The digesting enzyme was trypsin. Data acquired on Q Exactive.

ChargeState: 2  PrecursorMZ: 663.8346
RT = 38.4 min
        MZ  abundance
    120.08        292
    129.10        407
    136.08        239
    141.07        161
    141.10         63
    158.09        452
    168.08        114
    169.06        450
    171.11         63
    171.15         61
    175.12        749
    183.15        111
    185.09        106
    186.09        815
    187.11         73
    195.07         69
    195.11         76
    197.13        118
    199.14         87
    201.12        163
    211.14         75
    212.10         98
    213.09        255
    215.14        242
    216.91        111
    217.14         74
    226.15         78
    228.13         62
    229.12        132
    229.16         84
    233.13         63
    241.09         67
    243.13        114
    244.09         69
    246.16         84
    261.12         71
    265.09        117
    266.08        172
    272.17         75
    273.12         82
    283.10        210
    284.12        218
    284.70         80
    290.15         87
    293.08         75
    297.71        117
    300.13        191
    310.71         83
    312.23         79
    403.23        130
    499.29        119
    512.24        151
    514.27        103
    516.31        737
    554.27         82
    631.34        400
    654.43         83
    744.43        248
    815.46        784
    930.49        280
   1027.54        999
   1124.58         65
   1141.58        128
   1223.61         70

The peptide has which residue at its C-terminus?
R = arginine.

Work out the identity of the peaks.
1027.54: y9; 186.09: b2; 815.46: y7; 175.12: y1; 516.31: y4; 158.09: a2; 169.06: b2-NH3; 631.34: y5; 930.49: y8; 213.09: internal-PD; 744.43: y6; 284.12: internal-PDA; 283.10: b3-NH3; 300.13: b3; 201.12: internal-LD-CO; 512.24: internal-PDALD; 229.12: internal-LD; 403.23: y3; 1141.58: y10; 168.08: b2-H2O; 185.09: internal-PD-CO; 514.27: y9^2; 212.10: internal-NP; 290.15: y2; 273.12: y2-NH3

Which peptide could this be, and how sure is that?
NANPDALDLLDR
Est. probability: 99%

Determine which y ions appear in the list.
y1, y2, y3, y4, y5, y6, y7, y8, y9 and y10.